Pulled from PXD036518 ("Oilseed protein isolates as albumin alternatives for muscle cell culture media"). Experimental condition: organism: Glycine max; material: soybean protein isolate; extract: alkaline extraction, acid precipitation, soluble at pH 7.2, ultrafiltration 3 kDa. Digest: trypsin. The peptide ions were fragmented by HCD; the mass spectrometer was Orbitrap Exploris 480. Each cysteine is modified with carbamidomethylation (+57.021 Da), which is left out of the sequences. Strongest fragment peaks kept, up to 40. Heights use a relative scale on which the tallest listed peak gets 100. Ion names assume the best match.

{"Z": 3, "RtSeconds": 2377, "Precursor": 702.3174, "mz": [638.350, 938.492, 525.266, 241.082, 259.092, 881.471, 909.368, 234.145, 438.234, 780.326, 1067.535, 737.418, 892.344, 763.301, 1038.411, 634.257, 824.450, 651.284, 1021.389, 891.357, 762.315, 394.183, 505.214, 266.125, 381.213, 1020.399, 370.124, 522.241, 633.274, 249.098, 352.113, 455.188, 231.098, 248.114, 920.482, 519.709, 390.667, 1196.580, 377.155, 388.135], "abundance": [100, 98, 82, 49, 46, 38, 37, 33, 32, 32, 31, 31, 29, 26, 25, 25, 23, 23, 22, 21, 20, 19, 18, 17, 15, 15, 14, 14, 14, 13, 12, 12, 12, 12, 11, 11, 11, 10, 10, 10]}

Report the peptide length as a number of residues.
Its length is 19 residues.

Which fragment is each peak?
{"234.145": "y2", "381.213": "y3", "438.234": "y4", "525.266": "y5", "638.350": "y6", "737.418": "y7", "824.450": "y8", "881.471": "y9", "938.492": "y10", "1067.535": "y11", "1196.580": "y12", "266.125": "b2", "394.183": "b3", "522.241": "b4", "651.284": "b5", "780.326": "b6", "390.667": "b6^2", "909.368": "b7", "455.188": "b7^2", "1038.411": "b8", "519.709": "b8^2", "920.482": "y10-H2O", "248.114": "b2-H2O", "249.098": "b2-NH3", "377.155": "b3-NH3", "505.214": "b4-NH3", "633.274": "b5-H2O", "634.257": "b5-NH3", "762.315": "b6-H2O", "763.301": "b6-NH3", "891.357": "b7-H2O", "892.344": "b7-NH3", "1020.399": "b8-H2O", "1021.389": "b8-NH3", "231.098": "internal-EE-CO", "241.082": "internal-EE-H2O", "259.092": "internal-EE", "370.124": "internal-EEE-H2O", "388.135": "internal-EEE"}

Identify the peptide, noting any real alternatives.
1) QHQQEEEEEGGSVLSGFSK (very strong)